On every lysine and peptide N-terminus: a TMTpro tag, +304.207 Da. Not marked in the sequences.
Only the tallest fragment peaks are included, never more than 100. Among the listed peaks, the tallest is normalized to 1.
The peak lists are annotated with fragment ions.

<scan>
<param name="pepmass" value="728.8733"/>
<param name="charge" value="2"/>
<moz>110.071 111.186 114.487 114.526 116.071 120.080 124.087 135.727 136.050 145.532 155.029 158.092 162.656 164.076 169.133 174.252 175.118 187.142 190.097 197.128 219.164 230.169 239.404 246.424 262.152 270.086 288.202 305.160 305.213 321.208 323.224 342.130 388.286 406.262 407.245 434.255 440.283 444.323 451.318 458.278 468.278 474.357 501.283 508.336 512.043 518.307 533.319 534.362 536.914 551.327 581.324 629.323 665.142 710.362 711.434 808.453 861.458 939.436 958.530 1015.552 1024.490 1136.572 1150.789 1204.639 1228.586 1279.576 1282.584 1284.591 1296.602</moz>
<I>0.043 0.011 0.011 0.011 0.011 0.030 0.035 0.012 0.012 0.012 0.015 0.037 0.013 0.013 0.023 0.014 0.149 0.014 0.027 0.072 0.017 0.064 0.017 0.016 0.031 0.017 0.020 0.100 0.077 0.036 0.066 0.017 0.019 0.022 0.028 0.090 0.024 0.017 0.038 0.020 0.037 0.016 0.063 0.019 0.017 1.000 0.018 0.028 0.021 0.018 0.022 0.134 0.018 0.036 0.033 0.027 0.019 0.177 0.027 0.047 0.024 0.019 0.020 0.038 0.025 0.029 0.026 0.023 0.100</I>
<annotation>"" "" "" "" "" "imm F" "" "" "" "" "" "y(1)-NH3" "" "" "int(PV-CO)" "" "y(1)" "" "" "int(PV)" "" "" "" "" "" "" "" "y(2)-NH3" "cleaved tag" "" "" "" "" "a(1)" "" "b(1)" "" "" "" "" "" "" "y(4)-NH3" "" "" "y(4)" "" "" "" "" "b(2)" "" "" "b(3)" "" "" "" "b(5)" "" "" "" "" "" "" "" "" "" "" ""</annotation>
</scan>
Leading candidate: EFENDPVFR
ID confidence: high
Other candidates: none close
Mods: only the fixed ones
Molecular formula: C60[13C]7H98N14[15N]2O20
Monoisotopic mass: 1455.7319 Da
Precursor mass error: +0.1 ppm
Matched intensity: 56%
Cleavages seen: 5 of 8
Organism: Mus musculus
Stretches of unproven order: N4-D5, P6-F8

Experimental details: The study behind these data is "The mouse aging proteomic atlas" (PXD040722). The origin of the sample is Mus musculus. The sample: strain: C57BL/6J; genotype: wild type; mixed in run: ages 6, 15, 24 and 30 months. Digestion enzyme: trypsin. Tandem mass spectra were obtained on Orbitrap Fusion Lumos.